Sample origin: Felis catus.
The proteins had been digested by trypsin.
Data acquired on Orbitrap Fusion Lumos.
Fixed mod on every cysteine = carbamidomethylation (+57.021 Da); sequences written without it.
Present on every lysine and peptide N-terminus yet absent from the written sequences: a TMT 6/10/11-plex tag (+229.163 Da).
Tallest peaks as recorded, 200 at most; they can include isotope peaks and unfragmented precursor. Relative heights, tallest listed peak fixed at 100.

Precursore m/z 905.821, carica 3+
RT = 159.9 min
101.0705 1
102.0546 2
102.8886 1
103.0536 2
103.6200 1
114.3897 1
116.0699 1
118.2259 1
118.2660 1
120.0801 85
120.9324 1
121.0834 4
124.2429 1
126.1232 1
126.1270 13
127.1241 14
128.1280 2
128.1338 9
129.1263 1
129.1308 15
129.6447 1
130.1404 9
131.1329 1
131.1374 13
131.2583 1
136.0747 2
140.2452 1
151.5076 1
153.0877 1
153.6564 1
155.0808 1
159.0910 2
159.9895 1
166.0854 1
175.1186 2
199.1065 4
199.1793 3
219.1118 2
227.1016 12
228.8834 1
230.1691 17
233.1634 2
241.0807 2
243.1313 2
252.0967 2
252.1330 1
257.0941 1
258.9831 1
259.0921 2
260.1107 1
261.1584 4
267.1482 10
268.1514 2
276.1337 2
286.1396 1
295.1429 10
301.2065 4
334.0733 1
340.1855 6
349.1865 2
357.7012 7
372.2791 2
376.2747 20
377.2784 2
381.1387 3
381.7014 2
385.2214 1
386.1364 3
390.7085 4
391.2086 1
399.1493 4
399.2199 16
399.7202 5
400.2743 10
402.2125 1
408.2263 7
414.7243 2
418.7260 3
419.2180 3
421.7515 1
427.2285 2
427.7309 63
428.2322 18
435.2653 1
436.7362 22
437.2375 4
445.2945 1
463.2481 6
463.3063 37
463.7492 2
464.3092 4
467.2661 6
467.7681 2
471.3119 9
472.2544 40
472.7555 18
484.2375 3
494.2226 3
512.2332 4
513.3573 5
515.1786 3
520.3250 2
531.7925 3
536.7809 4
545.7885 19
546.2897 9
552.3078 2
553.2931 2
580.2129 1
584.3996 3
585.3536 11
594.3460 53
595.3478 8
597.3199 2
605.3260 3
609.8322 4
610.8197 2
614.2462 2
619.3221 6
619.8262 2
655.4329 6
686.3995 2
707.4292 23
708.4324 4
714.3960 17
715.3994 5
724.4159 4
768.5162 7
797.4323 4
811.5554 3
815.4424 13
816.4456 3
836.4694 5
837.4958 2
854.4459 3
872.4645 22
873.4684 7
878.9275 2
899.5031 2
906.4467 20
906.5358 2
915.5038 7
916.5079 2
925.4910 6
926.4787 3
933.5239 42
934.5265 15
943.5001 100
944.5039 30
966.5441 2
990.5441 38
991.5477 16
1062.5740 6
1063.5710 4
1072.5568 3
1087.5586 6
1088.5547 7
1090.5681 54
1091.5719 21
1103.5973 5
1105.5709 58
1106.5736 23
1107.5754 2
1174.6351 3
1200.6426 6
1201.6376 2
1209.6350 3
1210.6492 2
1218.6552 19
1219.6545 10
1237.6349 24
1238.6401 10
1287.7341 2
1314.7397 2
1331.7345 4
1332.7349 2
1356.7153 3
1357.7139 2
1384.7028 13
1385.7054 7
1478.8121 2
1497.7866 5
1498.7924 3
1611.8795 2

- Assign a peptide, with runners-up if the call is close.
  - AVANETGAFFFLIN[+0.9840]GPEIMSK	99%

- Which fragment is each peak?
  376.2747 y1 | 463.3063 y2 | 594.3460 y3 | 707.4292 y4 | 836.4694 y5 | 933.5239 y6 | 467.2661 y6^2+ | 990.5441 y7 | 1105.5709 y8 | 553.2931 y8^2+ | 1218.6552 y9 | 609.8322 y9^2+ | 1331.7345 y10 | 1478.8121 y11 | 301.2065 b1 | 400.2743 b2 | 471.3119 b3 | 585.3536 b4 | 714.3960 b5 | 815.4424 b6 | 872.4645 b7 | 943.5001 b8 | 1090.5681 b9 | 1237.6349 b10 | 1384.7028 b11 | 1497.7866 b12 | 445.2945 y2-H2O | 1087.5586 y8-H2O | 1088.5547 y8-NH3 | 1200.6426 y9-H2O | 797.4323 b6-H2O | 854.4459 b7-H2O | 925.4910 b8-H2O | 926.4787 b8-NH3 | 1072.5568 b9-H2O | 372.2791 a2 | 686.3995 a5 | 915.5038 a8 | 1062.5740 a9 | 1209.6350 a10 | 1356.7153 a11 | 155.0808 internal GP | 199.1065 internal PE-CO | 219.1118 internal AF | 227.1016 internal PE | 233.1634 internal FL-CO | 243.1313 internal EI | 261.1584 internal FL | 267.1482 internal FF-CO | 276.1337 internal GAF | 286.1396 internal IN[+0.9840]G | 295.1429 internal FF | 340.1855 internal PEI | 399.1493 internal N[+0.9840]GPE | 399.2199 internal LIN[+0.9840]G | 408.2263 internal FFL | 102.0546 imm(E) | 120.0801 imm(F) | 230.1691 tag ion | 126.1232 reporter | 126.1270 reporter | 127.1241 reporter | 128.1280 reporter | 128.1338 reporter | 129.1263 reporter | 129.1308 reporter | 130.1404 reporter | 131.1329 reporter | 131.1374 reporter | 121.0834 imm(F) 13C | 268.1514 internal FF-CO 13C | 377.2784 y1 13C | 464.3092 y2 13C | 467.7681 y6^2+ 13C | 595.3478 y3 13C | 708.4324 y4 13C | 715.3994 b5 13C | 816.4456 b6 13C | 873.4684 b7 13C | 916.5079 a8 13C | 934.5265 y6 13C | 944.5039 b8 13C | 991.5477 y7 13C | 1063.5710 a9 13C | 1091.5719 b9 13C | 1106.5736 y8 13C | 1107.5754 y8 13C2 | 1201.6376 y9-H2O 13C | 1219.6545 y9 13C | 1238.6401 b10 13C | 1332.7349 y10 13C | 1357.7139 a11 13C | 1385.7054 b11 13C | 1498.7924 b12 13C

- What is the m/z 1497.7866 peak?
  m/z 1497.7866 corresponds to b12, i.e. the first 12 residues (AVANETGAFFFL), charge 1+.

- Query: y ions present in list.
  y1, y2, y3, y4, y5, y6, y7, y8, y9, y10 and y11.

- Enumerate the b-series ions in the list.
  b1, b2, b3, b4, b5, b6, b7, b8, b9, b10, b11 and b12.